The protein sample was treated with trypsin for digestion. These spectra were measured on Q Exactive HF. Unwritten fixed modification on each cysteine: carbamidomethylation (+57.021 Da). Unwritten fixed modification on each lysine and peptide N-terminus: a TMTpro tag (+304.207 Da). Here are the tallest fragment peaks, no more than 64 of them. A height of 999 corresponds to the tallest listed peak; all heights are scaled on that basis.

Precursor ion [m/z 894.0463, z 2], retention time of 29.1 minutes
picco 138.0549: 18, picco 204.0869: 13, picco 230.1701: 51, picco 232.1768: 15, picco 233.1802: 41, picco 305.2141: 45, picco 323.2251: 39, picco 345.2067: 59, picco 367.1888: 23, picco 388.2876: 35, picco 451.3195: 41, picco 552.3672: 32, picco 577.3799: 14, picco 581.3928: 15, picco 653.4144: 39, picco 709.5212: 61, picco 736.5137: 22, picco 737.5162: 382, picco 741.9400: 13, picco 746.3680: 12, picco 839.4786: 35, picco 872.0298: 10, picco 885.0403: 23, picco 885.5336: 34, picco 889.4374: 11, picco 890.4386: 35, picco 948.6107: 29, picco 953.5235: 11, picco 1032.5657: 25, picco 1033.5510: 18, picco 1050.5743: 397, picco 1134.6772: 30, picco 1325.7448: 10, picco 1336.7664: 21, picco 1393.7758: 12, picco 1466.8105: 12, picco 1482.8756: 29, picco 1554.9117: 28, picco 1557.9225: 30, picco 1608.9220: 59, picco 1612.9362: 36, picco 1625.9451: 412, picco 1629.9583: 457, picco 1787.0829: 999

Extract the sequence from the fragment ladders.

With m/z 894.0463 and charge 2+, the precursor has a neutral mass of 1786.078 Da.

With water plus a proton (19.018) as the starting point, the y ladder from the C-terminus reads:
y1 451.3195: +432.3017 = K(+304.21)
y2 552.3672: +101.0477 = T
y3 653.4144: +101.0472 = T
y? 839.4786: +186.0642 = perhaps W, or A + D, or E + G (order unknown)
y? 953.5235: +114.0449 = N
y? 1050.5743: +97.0508 = P
MH+ - last y ion: 736.51 = K(+304.21) with the terminal +304.21

The b series is read from the N-terminus and starts from a proton (1.007):
b1 737.5162: +736.5089 = K(+304.21) with the terminal +304.21
b3 948.6107: +211.0945 = perhaps N + P (order unknown)
b? 1134.6772: +186.0665 = perhaps W, or A + D, or E + G (order unknown)
b? 1336.7664: +202.0892 = perhaps A + M, or T + T (order unknown)
What remains between the final b ion and the whole peptide (MH+, less water)? 432.31 = K(+304.21)

These steps get as far as KPN<186.0665>TTK, leaving the gaps open.

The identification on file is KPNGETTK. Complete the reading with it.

GE weighs 186.064, for the gap of 186.0665.
Calculated mass 1786.077 Da; observed 1786.078 Da.

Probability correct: 0.99
Explained peaks: intact tag at 305.2141, y(1) at 451.3195, y(2) at 552.3672, y(3) at 653.4144, a(1) at 709.5212, b(1) at 737.5162, y(5) at 839.4786, precursor-H2O²⁺ at 885.0403, precursor-NH3²⁺ at 885.5336, b(3) at 948.6107, y(6) at 953.5235, y(7)-H2O at 1032.5657, y(7)-NH3 at 1033.5510, y(7) at 1050.5743, b(5) at 1134.6772, b(7) at 1336.7664, precursor at 1787.0829